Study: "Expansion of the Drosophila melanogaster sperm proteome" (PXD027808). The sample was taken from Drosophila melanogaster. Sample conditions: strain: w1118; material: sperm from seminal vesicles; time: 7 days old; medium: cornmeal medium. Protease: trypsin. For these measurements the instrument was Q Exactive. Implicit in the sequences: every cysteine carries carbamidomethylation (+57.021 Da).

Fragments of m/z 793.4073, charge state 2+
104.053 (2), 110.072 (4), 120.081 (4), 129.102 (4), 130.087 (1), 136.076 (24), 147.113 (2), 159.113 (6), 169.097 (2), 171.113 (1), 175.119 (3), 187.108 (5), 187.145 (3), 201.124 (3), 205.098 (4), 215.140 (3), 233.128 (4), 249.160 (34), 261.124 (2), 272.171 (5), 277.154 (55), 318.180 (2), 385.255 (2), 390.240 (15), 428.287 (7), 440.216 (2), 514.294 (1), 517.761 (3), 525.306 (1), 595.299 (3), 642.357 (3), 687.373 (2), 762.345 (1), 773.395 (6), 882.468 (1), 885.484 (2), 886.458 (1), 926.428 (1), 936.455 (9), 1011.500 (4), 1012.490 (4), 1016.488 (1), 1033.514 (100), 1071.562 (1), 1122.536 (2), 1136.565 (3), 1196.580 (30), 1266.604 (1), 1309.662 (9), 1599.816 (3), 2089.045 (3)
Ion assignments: 104.053 M immonium, 136.076 Y immonium, 175.119 y1, 233.128 int. YP-CO, 249.160 a2, 261.124 int. YP, 272.171 y2, 277.154 b2, 385.255 y3, 390.240 b3, 440.216 int. YIY, 514.294 y4, 642.357 y5, 762.345 int. PYMQEL, 773.395 y6, 936.455 y7, 1016.488 y8-NH3, 1033.514 y8, 1196.580 y9, 1309.662 y10
Peptide call: LYIYPYMQELPR
Posterior probability: 0.99
Monoisotopic mass: 1584.8010 Da; Share of listed intensity explained: 78%; Bonds covered: 10 of 11; Protein match: Dynein, axonemal, heavy chain 3, isoform D (Dnah3, Q9VZ77); Position in protein: 734-745; Taxon: Drosophila melanogaster; Neutral mass: 1584.800 Da